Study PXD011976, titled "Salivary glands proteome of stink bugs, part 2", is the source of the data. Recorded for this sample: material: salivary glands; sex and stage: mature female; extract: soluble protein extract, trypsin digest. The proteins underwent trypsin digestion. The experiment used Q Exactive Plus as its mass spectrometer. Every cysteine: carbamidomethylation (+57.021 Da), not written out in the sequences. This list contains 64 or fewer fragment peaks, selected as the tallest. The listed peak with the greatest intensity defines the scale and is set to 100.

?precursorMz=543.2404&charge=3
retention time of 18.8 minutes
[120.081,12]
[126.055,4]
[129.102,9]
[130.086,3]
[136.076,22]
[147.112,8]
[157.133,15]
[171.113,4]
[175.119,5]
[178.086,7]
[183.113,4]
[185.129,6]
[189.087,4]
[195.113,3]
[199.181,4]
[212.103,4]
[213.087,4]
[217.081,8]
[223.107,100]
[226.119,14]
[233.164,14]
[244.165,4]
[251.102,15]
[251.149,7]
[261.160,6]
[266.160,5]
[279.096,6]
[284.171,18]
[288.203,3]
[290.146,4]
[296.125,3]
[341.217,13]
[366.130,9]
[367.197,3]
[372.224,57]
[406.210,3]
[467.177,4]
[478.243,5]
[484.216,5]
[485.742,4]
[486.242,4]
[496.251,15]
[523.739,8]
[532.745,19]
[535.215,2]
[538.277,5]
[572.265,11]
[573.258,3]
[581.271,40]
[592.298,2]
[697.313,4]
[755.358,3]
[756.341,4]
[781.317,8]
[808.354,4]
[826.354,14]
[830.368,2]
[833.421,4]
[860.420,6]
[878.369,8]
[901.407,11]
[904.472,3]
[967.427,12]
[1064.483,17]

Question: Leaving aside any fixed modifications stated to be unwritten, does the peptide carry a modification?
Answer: No, none to report.

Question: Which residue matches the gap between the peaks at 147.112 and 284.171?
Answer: The gap equals 137.059 and corresponds to histidine (H), which has a residue mass of 137.059.

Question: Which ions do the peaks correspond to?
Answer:
147.112  y1
284.171  y2
496.251  y4
967.427  y8
484.216  y8^2+
1064.483  y9
532.745  y9^2+
581.271  y10^2+
251.102  b2
366.130  b3
467.177  b4
129.102  y1-H2O
130.086  y1-NH3
266.160  y2-H2O
478.243  y4-H2O
523.739  y9-H2O^2+
572.265  y10-H2O^2+
223.107  a2
189.087  DT-CO internal
195.113  PP internal
212.103  PN internal
213.087  PD internal
217.081  DT internal
279.096  YD internal
406.210  PPPN internal
136.076  immonium Y

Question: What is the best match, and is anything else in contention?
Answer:
#1 SYDTPPPNMEPDHK - 0.99

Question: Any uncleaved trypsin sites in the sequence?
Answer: Missed sites: 0.

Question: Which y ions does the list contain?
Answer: y1, y2, y4, y8, y9 and y10.